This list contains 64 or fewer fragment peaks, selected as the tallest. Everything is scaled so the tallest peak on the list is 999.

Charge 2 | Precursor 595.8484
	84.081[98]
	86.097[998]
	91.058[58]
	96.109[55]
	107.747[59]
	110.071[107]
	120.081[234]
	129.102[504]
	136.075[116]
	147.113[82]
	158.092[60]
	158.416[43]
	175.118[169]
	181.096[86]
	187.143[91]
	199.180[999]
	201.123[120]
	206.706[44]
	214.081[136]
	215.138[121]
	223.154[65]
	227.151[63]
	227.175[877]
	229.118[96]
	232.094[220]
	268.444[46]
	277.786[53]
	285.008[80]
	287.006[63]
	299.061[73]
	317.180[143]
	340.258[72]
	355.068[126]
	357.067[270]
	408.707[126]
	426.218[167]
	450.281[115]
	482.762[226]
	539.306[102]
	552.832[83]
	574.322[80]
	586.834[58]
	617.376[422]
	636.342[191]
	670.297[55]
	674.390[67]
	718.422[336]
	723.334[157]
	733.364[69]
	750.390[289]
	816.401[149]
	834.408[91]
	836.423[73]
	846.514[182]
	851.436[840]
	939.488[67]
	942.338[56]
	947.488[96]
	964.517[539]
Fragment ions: 199.180 = a(2), 86.097 = imm(L/I), 227.175 = b(2), 851.436 = y(7), 964.517 = y(8), 129.102 = y(1)-H2O, 750.390 = y(6), 120.081 = imm(F), 482.762 = y(8)²⁺, 636.342 = y(5), 426.218 = y(7)²⁺, 215.138 = internal IT, 450.281 = y(3), 539.306 = y(9)²⁺, 84.081 = imm(K-NH3), 947.488 = y(8)-NH3, 187.143 = internal IT-CO, 834.408 = y(7)-NH3, 147.113 = y(1), 340.258 = b(3), 733.364 = y(6)-NH3, 586.834 = p-H2O²⁺
Best match: LLITNGEFRK
P(correct): 99%
PTMs: none
Molecular formula: C54H91N15O15
Monoisotopic mass: 1189.6819 Da
Mass error: +0.3 ppm
Backbone bonds with an ion: 7 of 9
From protein: Uncharacterized protein (ASPBRDRAFT_119451, A0A1L9USW0)
Residues: 138-147
Precursor neutral mass: 1189.682 Da

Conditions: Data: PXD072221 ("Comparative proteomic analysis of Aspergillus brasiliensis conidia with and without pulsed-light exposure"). The sample comes from Aspergillus brasiliensis CBS 101740. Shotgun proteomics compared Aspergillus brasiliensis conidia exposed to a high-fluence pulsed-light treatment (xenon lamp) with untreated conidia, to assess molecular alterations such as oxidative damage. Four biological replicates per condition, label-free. Experimental condition: strain: CBS 101740; material: conidia; treatment: pulsed light; dose: 1.24 J/cm2. Enzyme: trypsin. Instrument of acquisition: Q Exactive HF.